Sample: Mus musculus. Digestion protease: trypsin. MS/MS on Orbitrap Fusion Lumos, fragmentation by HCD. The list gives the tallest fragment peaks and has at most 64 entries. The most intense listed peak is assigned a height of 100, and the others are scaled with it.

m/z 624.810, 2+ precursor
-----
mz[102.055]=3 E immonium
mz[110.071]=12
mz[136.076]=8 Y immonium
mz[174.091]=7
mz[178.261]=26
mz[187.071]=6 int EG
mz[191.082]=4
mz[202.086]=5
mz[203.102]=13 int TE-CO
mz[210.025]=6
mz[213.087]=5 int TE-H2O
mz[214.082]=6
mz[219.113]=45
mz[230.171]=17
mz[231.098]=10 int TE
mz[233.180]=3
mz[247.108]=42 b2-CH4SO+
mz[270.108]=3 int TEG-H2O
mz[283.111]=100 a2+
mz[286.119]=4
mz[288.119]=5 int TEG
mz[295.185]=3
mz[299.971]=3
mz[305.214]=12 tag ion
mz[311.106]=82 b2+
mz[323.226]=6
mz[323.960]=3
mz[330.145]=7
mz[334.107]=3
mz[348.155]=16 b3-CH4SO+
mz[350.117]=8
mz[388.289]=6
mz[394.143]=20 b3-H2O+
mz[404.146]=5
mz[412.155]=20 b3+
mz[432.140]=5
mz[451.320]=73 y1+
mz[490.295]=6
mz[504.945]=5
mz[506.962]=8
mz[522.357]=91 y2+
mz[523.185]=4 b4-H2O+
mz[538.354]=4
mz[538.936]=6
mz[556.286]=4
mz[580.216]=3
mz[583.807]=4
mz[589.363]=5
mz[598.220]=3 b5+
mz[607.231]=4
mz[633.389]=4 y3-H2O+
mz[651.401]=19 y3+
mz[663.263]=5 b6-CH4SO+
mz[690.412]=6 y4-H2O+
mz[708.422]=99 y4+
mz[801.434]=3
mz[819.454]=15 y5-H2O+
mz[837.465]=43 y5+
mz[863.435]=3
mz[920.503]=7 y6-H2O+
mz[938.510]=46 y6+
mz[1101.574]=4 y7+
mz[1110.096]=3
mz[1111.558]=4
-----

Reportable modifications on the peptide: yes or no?
Yes, the peptide has oxidation on M1 and a TMTpro tag on K8.

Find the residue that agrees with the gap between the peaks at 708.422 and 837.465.
It works out to 129.043, which fits glutamate (E) (residue mass 129.043).

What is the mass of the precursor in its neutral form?
1247.605 Da [(m/z − 1.00728) × 2].

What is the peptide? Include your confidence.
  M(ox)YTEGEAK(tmtpro) | 0.99

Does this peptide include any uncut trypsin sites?
None were missed.